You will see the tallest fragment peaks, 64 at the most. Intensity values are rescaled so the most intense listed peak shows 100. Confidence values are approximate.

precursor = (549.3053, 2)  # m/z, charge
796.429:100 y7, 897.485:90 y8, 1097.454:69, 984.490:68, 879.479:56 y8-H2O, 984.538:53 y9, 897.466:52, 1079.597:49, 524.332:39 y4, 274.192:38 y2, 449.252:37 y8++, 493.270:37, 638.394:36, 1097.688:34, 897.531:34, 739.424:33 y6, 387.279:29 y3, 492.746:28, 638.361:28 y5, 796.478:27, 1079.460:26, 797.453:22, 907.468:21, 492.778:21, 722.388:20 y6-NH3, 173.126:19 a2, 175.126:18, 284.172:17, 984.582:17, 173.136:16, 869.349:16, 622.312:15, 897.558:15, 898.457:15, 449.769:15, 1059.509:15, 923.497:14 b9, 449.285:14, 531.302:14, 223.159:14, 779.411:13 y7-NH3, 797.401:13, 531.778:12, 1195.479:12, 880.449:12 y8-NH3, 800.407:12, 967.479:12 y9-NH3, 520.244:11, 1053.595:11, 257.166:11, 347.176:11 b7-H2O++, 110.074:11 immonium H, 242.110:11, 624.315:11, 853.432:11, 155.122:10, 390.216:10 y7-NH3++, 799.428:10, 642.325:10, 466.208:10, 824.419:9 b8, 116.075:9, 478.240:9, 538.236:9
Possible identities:
#1 LSTGTNHIVR (confident)
Mods: none
Chemical formula: C46H80N16O15
Monoisotopic mass: 1096.5989 Da
Mass error: -2.6 ppm
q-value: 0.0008
Protein: Hemocyanin subunit L2 (A0A059TFW7)
Measured neutral mass: 1096.596 Da
Stretches of unproven order: none

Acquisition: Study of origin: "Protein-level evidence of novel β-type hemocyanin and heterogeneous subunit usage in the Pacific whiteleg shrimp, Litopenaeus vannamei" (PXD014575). The sample was prepared from Penaeus vannamei. The sample: material: hemolymph. Proteins were proteolysed with trypsin. For these measurements the instrument was TripleTOF 5600.